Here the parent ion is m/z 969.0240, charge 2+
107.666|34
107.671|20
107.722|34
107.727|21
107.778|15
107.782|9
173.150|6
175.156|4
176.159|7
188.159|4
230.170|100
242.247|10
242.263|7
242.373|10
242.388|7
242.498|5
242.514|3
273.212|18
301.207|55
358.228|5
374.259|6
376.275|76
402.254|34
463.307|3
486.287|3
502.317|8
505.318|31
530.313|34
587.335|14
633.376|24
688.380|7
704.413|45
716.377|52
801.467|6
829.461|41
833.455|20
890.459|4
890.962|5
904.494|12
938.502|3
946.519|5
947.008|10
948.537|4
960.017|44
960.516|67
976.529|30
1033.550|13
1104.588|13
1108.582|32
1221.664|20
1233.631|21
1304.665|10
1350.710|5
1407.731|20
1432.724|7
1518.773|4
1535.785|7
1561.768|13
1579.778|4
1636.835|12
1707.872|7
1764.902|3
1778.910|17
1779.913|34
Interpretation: (+229.16)-ATQGELFGAEAQEK(+229.16), 0.99
Mass error: +1.4 ppm
Explained intensity: 75%
Bonds covered: 13 of 13
Precursor neutral mass: 1936.033 Da
Order not shown by the fragments: none
Fragment matches:
| m/z | ion |
|---|---|
| 376.275 | y1 |
| 505.318 | y2 |
| 633.376 | y3 |
| 704.413 | y4 |
| 833.455 | y5 |
| 904.494 | y6 |
| 1108.582 | y8 |
| 1221.664 | y9 |
| 1350.710 | y10 |
| 1407.731 | y11 |
| 1535.785 | y12 |
| 1636.835 | y13 |
| 301.207 | b1 |
| 402.254 | b2 |
| 530.313 | b3 |
| 587.335 | b4 |
| 716.377 | b5 |
| 829.461 | b6 |
| 976.529 | b7 |
| 1033.550 | b8 |
| 1104.588 | b9 |
| 1233.631 | b10 |
| 1304.665 | b11 |
| 1432.724 | b12 |
| 1561.768 | b13 |
| 1518.773 | y12-NH3 |
| 273.212 | a1 |
| 374.259 | a2 |
| 502.317 | a3 |
| 688.380 | a5 |
| 801.467 | a6 |
| 948.537 | a7 |
| 960.017 | p-H2O^2 |
| 960.516 | p-NH3^2 |
| 230.170 | intact tag |

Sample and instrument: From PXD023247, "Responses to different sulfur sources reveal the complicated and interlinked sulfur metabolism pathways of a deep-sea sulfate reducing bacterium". The sample originates from Oceanidesulfovibrio marinus. Sample details: run type: fraction series; strain: CS1; material: cells. Proteolytic enzyme: trypsin. The instrument was Q Exactive Plus, and the fragmentation method was HCD.